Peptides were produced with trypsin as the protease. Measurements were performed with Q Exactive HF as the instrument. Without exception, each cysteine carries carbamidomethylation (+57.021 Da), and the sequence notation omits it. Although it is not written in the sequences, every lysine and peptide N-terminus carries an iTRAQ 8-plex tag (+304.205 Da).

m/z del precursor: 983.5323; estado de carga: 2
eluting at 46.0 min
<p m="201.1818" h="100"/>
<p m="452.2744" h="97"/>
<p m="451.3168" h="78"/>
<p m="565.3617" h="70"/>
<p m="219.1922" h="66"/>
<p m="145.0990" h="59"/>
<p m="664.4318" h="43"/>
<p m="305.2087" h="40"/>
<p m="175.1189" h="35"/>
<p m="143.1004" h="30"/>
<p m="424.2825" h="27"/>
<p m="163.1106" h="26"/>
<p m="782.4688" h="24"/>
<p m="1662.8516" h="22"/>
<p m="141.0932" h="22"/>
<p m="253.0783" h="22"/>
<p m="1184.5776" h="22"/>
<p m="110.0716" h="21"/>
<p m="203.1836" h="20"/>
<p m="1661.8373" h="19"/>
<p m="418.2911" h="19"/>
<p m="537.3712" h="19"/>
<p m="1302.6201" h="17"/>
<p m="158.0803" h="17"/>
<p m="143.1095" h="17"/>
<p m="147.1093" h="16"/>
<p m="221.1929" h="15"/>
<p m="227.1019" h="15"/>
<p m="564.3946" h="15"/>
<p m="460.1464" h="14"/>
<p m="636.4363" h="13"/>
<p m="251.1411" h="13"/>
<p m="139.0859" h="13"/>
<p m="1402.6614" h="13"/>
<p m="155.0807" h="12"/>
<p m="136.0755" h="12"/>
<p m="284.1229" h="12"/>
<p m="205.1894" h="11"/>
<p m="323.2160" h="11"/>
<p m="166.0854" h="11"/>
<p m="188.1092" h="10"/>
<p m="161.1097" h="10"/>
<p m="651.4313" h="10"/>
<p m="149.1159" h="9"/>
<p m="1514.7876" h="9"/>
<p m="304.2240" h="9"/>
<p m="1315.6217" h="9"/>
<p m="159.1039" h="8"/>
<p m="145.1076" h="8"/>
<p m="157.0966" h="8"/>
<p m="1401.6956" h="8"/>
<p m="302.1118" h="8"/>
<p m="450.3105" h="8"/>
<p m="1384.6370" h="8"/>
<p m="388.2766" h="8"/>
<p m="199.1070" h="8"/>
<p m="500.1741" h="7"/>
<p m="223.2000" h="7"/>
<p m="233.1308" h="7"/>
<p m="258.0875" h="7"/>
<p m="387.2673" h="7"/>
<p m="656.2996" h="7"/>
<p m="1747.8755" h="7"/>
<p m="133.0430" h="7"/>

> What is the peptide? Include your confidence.
FLVSCSADMSIK
Assignment confidence: 99%

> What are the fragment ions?
451.32 -> y1; 564.39 -> y2; 651.43 -> y3; 782.47 -> y4; 1302.62 -> y9; 1401.70 -> y10; 1514.79 -> y11; 452.27 -> b1; 565.36 -> b2; 664.43 -> b3; 1184.58 -> b8; 1315.62 -> b9; 1402.66 -> b10; 1384.64 -> b10-H2O; 424.28 -> a1; 537.37 -> a2; 636.44 -> a3; 133.04 -> Imm-C(cam); 305.21 -> intact tag

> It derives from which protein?
Lissencephaly-1 homolog (C7M84_004457, A0A3R7QF82), residues 164 to 175; number of other genes with the same peptide: 1.

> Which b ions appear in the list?
b1, b2, b3, b8, b9 and b10.

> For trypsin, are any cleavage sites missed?
Count: 0.

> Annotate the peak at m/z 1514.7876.
Peak at m/z 1514.7876, assigned y11: the last 11 residues (LVSCSADMSIK), charge 1+.